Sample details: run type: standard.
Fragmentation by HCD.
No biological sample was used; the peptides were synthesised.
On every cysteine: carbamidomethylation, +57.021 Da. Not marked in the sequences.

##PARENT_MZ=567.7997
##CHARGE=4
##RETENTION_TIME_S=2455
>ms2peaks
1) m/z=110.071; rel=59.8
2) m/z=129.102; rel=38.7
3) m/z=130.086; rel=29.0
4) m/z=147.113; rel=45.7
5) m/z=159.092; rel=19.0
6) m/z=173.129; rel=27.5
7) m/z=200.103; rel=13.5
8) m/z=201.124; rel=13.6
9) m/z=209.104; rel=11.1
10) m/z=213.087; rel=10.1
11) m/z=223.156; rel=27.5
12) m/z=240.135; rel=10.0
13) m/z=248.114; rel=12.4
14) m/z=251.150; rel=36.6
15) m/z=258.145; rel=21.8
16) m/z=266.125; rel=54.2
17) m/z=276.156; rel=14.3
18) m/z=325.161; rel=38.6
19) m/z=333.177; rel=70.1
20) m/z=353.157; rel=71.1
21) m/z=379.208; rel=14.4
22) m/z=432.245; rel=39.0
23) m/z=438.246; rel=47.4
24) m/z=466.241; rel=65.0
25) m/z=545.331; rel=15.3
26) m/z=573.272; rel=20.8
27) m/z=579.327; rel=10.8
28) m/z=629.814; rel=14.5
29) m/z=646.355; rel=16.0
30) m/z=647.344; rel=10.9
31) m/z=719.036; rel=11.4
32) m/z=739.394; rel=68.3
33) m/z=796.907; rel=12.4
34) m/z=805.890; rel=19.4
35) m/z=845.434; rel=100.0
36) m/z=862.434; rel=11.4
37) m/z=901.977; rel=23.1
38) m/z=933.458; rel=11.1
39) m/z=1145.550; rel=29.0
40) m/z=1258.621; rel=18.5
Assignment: LSGAHLPDWGYRQLEIVGEK, 98%
PTMs: none
Formula: C103H158N28O30
Precursor error: -0.1 ppm
Neutral mass: 2267.170 Da
Residues whose order the peaks leave open: G10-E15
Assignments:
110.071 Imm-H
129.102 y1-H2O
130.086 y1-NH3
147.113 y1
159.092 Imm-W
173.129 a2
201.124 b2
209.104 AH internal
213.087 PD internal
223.156 HL-CO internal
240.135 b3-H2O
251.150 HL internal
258.145 b3
266.125 GAH internal
276.156 y2
333.177 y3
353.157 SGAH internal
379.208 GAHL internal
432.245 y4
438.246 a5
466.241 b5
545.331 y5
579.327 b6
646.355 y11²⁺
647.344 y16³⁺
719.036 y19³⁺
739.394 y12²⁺
796.907 y13²⁺
845.434 y14²⁺
862.434 b15²⁺
901.977 y15²⁺